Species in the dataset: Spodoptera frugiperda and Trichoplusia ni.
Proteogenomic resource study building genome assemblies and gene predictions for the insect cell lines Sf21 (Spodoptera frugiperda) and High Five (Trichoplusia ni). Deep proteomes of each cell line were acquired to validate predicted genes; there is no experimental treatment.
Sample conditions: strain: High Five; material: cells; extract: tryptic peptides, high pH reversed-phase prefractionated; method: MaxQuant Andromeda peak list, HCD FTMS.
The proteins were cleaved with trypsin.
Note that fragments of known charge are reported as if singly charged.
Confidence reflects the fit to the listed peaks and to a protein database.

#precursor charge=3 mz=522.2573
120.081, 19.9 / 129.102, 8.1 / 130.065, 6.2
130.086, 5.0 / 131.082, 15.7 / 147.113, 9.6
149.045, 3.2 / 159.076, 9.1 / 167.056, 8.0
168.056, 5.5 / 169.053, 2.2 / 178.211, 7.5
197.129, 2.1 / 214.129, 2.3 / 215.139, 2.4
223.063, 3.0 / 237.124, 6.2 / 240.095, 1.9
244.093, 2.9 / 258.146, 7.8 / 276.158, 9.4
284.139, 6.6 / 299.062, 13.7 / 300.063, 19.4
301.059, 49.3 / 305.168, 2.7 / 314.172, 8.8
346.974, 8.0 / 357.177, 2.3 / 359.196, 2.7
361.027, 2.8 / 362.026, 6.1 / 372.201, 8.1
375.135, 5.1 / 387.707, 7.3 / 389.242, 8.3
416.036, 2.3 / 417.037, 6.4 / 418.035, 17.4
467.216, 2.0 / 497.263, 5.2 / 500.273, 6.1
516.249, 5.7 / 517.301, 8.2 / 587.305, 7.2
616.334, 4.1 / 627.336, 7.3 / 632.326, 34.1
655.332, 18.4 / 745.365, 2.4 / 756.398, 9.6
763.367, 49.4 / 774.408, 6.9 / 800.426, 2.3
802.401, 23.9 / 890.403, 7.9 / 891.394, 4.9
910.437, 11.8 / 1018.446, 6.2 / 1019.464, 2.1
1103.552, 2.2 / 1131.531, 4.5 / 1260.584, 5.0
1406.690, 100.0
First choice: GTGRPWFMDQLEK (99%)
Modified residues: none
Explained intensity: 60%
Backbone bonds with an ion: 9 of 12
Species: Trichoplusia ni
Order not shown by the fragments: G1-T2, G3-R4, P5-W6
What each peak is: 120.081 [imm. F] | 129.102 [y1-H2O] | 130.086 [y1-NH3] | 131.082 [a2] | 147.113 [y1] | 159.076 [b2] | 214.129 [internal GR] | 244.093 [internal DQ] | 258.146 [y2-H2O] | 276.158 [y2] | 284.139 [internal PW] | 357.177 [internal DQL] | 372.201 [b4] | 375.135 [internal MDQ] | 389.242 [y3] | 497.263 [internal GRPW] | 500.273 [y4-NH3] | 517.301 [y4] | 627.336 [a6] | 632.326 [y5] | 655.332 [b6] | 763.367 [y6] | 774.408 [a7] | 802.401 [b7] | 910.437 [y7] | 1406.690 [y11]